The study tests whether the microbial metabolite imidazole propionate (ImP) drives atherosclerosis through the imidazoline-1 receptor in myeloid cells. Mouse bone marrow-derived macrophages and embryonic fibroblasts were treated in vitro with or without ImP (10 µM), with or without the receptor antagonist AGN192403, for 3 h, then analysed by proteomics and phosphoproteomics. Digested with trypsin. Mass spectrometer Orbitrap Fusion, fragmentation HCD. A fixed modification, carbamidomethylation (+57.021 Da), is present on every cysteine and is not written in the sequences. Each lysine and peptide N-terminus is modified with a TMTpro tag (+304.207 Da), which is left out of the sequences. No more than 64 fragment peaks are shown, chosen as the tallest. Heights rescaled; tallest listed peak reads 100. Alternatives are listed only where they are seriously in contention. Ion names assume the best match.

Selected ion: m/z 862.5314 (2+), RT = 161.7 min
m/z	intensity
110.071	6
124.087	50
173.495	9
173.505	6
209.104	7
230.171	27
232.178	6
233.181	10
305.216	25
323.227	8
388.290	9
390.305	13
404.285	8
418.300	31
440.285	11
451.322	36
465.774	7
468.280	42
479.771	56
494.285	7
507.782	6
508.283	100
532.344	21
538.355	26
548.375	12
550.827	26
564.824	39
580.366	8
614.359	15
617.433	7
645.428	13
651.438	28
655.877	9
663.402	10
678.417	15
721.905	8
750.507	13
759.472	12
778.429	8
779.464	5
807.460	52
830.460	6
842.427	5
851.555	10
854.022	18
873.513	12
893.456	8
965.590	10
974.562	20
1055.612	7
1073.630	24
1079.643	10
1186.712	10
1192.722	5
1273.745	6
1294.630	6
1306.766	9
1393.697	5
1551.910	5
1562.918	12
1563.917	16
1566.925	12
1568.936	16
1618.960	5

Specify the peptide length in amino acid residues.
The peptide is 10 residues long.

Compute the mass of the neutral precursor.
From (m/z − 1.00728) × 2 we get 1723.048 Da.

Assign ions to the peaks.
y1 +K	451.32
y2 +S	538.36
y3 +L	651.44
y4 +V	750.51
y5 +T	851.56
y6 +N	965.59
y7 +N	1079.64
y8 +L	1192.72
y9 +N	1306.77
b1 +L	418.30
b2 +N	532.34
b3 +L	645.43
b4 +N	759.47
b5 +N	873.51
b6 +T	974.56
b7 +V	1073.63
b8 +L	1186.71
b9 +S	1273.75
b7-H2O	1055.61
a1	390.31
a3	617.43
precursor-NH3^2	854.02
cleaved tag	305.22

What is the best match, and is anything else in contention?
LNLNNTVLSK
Confidence: very strong

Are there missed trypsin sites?
Zero missed sites.

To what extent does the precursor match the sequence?
By calculation the m/z is 862.5317, which means an error of -0.4 ppm.